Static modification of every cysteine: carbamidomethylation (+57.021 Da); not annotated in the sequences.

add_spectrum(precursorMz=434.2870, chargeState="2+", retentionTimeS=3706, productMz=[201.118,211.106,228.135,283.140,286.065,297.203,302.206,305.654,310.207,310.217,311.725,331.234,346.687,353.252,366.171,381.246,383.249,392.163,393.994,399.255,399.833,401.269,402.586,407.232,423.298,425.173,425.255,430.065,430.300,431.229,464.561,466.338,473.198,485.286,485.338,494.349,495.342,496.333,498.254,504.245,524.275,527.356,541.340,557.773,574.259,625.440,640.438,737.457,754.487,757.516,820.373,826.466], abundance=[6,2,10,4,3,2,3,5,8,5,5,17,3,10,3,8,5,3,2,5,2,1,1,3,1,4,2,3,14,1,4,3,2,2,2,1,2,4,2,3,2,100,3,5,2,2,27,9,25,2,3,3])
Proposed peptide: NILPLIGK 0.85
Molecular formula: C41H74N10O10
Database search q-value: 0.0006
Measured neutral mass: 866.559 Da
Order not shown by the fragments: N1-I2, L5-K8
Peak identities: {"b2-NH3": 211.106, "b2": 228.135, "y4": 430.300, "y5": 527.356, "y6": 640.438}

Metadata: Material from Flavobacterium johnsoniae was analysed. Sample conditions: medium: CYE medium. Digest: trypsin. Mass spectrometer: timsTOF Pro.